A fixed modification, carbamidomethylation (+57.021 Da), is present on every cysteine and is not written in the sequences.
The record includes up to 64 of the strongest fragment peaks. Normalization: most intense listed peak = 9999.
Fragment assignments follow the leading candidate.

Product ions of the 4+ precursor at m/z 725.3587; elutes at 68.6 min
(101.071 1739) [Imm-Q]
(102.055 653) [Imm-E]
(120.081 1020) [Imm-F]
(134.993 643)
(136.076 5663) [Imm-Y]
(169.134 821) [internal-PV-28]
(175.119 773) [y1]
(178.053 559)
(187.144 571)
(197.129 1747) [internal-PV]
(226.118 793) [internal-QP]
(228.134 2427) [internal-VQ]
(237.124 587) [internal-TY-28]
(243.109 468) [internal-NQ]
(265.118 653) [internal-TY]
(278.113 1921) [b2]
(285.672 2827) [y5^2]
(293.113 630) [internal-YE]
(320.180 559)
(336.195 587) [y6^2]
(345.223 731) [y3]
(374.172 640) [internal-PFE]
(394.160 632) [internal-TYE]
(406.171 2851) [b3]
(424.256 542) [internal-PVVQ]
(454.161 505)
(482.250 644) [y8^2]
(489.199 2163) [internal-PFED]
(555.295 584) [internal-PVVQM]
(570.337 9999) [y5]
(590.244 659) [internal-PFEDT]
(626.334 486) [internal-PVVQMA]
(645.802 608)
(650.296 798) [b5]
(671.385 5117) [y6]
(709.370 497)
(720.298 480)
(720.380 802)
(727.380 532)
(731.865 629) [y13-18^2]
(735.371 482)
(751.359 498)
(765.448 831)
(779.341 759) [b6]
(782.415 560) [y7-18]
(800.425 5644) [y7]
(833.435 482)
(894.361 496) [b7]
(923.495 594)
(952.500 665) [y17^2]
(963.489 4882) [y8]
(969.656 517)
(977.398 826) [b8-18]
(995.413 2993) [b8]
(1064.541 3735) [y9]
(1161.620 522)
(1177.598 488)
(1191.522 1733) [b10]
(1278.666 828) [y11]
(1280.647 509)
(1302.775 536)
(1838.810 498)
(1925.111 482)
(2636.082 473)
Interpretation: YNQPFEDTPVVQMATLTYETPQGLR, confident, 99%
Modified residues: none
Theoretical neutral mass: 2897.3906 Da
Mass error: +5.2 ppm
Share of listed intensity explained: 85%
Neutral mass: 2897.406 Da

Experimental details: The sample was obtained from Homo sapiens. Sample details: strain: U2OS; material: cells; method: Q Exactive HF; fraction: F4. The protease used was trypsin. Fragmentation technique: HCD.